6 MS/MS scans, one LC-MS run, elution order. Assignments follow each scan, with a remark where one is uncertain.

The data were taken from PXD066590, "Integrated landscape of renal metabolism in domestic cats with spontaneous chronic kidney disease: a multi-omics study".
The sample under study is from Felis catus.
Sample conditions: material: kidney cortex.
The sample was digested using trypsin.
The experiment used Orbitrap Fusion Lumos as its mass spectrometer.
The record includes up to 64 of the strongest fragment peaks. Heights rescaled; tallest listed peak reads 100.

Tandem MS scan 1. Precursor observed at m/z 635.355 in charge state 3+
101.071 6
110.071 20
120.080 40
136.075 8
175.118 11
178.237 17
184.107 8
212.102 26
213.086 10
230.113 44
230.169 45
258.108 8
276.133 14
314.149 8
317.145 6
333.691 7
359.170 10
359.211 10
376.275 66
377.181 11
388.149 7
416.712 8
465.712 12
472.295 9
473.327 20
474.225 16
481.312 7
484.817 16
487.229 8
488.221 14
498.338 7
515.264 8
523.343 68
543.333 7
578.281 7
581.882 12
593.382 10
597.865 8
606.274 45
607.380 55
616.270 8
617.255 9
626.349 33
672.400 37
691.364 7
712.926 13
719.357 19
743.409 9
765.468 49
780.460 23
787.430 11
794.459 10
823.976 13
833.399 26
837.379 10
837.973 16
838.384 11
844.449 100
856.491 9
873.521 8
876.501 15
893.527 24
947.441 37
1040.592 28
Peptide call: (tmt)-ELAEAIK(tmt)PNYSPN
Estimated confidence: 0.99
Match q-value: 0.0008; Protein: CN hydrolase domain-containing protein (UPB1, A0ABI8A9B9)
Annotation: 136.075 is imm. Y, 212.102 is y(2)-H2O, 213.086 is y(2)-NH3, 230.113 is y(2), 230.169 is tag ion, 317.145 is y(3), 359.211 is b(1), 472.295 is b(2), 543.333 is b(3), 607.380 is b(7)++, 712.926 is b(9)++, 743.409 is b(5), 794.459 is b(10)++, 837.973 is b(11)++, 856.491 is b(6)

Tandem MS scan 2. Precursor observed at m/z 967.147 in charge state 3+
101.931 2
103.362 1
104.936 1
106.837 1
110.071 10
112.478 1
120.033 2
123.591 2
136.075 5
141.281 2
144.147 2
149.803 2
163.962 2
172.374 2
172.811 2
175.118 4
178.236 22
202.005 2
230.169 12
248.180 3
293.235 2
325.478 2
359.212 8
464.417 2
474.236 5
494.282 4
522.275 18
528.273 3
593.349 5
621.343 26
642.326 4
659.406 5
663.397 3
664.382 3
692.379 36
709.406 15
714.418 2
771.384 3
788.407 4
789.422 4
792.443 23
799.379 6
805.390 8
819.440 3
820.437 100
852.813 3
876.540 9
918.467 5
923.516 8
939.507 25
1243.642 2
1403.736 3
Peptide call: (tmt)-EDPAYLHYYDPAGGEDPLGAIHLR isolated at M+1
Estimated confidence: 0.85
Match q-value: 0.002; Protein: Pleckstrin (PLEK, A0ABI7Z0C4)
Annotation: 110.071 is imm. H, 136.075 is imm. Y, 175.118 is y(1), 230.169 is tag ion, 359.212 is b(1), 474.236 is b(2), 528.273 is b(7)++, 642.326 is b(4), 805.390 is b(5), 876.540 is y(8), 918.467 is b(6)

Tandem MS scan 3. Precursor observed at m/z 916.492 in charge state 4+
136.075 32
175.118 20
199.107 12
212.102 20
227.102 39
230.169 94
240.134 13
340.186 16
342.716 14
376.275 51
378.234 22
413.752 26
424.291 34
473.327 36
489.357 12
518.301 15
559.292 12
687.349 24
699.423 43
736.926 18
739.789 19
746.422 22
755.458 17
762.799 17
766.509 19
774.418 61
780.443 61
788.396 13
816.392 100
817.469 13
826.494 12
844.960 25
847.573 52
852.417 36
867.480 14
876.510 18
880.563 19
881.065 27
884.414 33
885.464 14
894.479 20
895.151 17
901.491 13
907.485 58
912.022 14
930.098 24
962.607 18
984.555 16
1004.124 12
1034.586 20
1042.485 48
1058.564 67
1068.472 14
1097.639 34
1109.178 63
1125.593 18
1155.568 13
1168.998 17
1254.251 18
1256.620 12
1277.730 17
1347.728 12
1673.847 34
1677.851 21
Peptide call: (tmt)-AVAAAAAAAVTPAAIAAPTTTSAQEEPEAEPEPK(tmt) isolated at M+2
Estimated confidence: 0.60
Annotation: 230.169 is tag ion, 376.275 is y(1), 473.327 is y(2), 699.423 is y(4), 755.458 is b(7), 826.494 is b(8), 1097.639 is b(11), 1125.593 is y(8)

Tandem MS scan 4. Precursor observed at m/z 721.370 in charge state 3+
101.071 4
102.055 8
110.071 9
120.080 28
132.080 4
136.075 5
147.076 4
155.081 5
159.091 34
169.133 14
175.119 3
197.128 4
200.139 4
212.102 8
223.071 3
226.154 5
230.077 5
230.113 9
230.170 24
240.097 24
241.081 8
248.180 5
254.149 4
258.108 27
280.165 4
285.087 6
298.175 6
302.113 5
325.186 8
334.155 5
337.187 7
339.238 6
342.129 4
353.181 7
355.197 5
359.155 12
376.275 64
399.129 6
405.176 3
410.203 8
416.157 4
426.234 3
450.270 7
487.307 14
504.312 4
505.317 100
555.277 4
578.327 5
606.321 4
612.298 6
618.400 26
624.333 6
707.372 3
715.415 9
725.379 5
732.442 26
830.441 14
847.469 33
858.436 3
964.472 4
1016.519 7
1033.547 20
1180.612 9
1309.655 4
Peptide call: EQIGPVTQEFWDNLEK(tmt)
Estimated confidence: 0.90
Alternative assignments: EQLGPVTQEFWDNLEK(tmt) - 0.05
I/L variants: identical fragment masses.
Annotation (first sequence): 101.071 is imm. Q, 102.055 is a(1), 120.080 is imm. F, 155.081 is int(GP), 159.091 is imm. W, 169.133 is int(PV-CO), 197.128 is int(PV), 230.077 is int(DN), 230.113 is a(2), 230.170 is tag ion, 240.097 is b(2)-H2O, 241.081 is b(2)-NH3, 254.149 is int(GPV), 258.108 is b(2), 280.165 is int(PVT-H2O), 298.175 is int(PVT), 302.113 is int(WD), 334.155 is int(FW), 353.181 is b(3)-H2O, 355.197 is int(GPVT), 359.155 is int(TQE), 376.275 is y(1), 405.176 is int(QEF), 410.203 is b(4)-H2O, 416.157 is int(WDN), 426.234 is int(PVTQ), 487.307 is y(2)-H2O, 505.317 is y(2), 555.277 is int(PVTQE), 606.321 is b(6)-H2O, 618.400 is y(3), 624.333 is b(6), 707.372 is b(7)-H2O, 715.415 is y(4)-NH3, 725.379 is b(7), 732.442 is y(4), 830.441 is y(5)-NH3, 847.469 is y(5), 964.472 is b(9)-H2O, 1016.519 is y(6)-NH3, 1033.547 is y(6), 1180.612 is y(7), 1309.655 is y(8)

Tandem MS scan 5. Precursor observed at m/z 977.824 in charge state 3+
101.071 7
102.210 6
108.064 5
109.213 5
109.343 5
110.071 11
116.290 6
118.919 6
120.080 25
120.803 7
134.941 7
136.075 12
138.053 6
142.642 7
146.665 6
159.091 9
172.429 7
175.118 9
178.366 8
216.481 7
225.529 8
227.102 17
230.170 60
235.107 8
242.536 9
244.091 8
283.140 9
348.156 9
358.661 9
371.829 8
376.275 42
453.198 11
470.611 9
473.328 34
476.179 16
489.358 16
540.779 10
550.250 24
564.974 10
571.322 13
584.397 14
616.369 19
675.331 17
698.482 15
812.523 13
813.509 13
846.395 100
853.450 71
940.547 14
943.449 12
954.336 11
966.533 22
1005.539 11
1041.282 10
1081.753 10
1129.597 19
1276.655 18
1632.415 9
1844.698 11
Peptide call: (tmt)-C(cam)LGN(deam)GNPPPEEFLFYLPGQPEGIR
Estimated confidence: 0.85
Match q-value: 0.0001; Protein: CD166 antigen (ALCAM, A0ABI7X3W5)
Annotation: 101.071 is imm. Q, 120.080 is imm. F, 136.075 is imm. Y, 175.118 is y(1), 230.170 is tag ion, 283.140 is int(PGQ), 453.198 is int(PPEE), 550.250 is int(PPPEE), 571.322 is y(5), 675.331 is b(4), 846.395 is b(6), 853.450 is y(8), 943.449 is b(7), 966.533 is y(9), 1129.597 is y(10), 1276.655 is y(11)

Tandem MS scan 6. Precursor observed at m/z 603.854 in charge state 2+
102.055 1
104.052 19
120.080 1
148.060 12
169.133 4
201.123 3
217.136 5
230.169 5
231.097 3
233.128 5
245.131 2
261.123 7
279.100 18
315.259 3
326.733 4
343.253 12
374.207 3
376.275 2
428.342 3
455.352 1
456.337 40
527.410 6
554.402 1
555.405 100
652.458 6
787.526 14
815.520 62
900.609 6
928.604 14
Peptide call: (tmt)-LLVPYLME
Estimated confidence: 0.99
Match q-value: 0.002; Protein: 3-hydroxyacyl-CoA dehydrogenase (HADH, A0ABI7YAW0)
Annotation: 102.055 is imm. E, 104.052 is imm. M, 148.060 is y(1), 217.136 is int(LM-CO), 230.169 is tag ion, 233.128 is int(PY-CO), 245.131 is int(LM), 261.123 is int(PY), 279.100 is y(2), 315.259 is a(1), 343.253 is b(1), 374.207 is int(PYL), 428.342 is a(2), 456.337 is b(2), 527.410 is a(3), 555.405 is b(3), 652.458 is b(4), 787.526 is a(5), 815.520 is b(5), 900.609 is a(6), 928.604 is b(6)